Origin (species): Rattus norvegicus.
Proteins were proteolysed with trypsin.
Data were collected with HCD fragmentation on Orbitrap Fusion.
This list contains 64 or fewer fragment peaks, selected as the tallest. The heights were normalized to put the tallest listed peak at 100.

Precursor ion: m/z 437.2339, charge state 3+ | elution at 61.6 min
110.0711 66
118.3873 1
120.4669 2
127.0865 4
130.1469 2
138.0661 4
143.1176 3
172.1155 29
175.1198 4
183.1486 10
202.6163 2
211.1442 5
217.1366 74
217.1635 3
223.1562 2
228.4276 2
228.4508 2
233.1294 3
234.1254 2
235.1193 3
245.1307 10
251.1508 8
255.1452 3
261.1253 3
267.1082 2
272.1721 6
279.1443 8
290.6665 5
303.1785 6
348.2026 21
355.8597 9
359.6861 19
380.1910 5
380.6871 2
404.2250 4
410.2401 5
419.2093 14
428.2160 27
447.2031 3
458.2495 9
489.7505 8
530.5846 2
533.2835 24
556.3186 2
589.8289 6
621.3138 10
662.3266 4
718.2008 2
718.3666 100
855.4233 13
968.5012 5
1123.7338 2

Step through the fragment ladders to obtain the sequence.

The precursor at m/z 437.2339, charge 3+, has a neutral mass of 1308.680 Da.

Take water plus a proton (19.018) as the start and read the y series from the C-terminus:
y1 175.1198: +156.1020 = R
y2 272.1721: +97.0523 = P
y3 458.2495: +186.0774 = W
y4 621.3138: +163.0643 = Y
y5 718.3666: +97.0528 = P
y6 855.4233: +137.0567 = H
y7 968.5012: +113.0779 = L/I
From the final y ion to the full peptide (MH+): 341.19 = a gap, left open

Sequence with mass gaps: <341.19>LHPYWPR. L = Leu or Ile.

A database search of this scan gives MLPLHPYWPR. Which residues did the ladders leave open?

MLP accounts for the 341.19 gap (calc. 341.177).
Total: 1308.680 Da calculated, 1308.680 Da from the precursor.

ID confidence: 0.99
Marked peaks: 175.1198 is y1; 272.1721 is y2; 458.2495 is y3; 621.3138 is y4; 718.3666 is y5; 359.6861 is y5^2+; 855.4233 is y6; 428.2160 is y6^2+; 968.5012 is y7; 533.2835 is y8^2+; 355.8597 is y8^3+; 589.8289 is y9^2+; 245.1307 is b2; 255.1452 is y2-17; 217.1366 is a2; 183.1486 is int. LP-28; 211.1442 is int. LP; 223.1562 is int. LH-28; 233.1294 is int. PY-28; 235.1193 is int. HP; 251.1508 is int. LH; 261.1253 is int. PY; 348.2026 is int. PLH; 447.2031 is int. PYW; 110.0711 is immonium H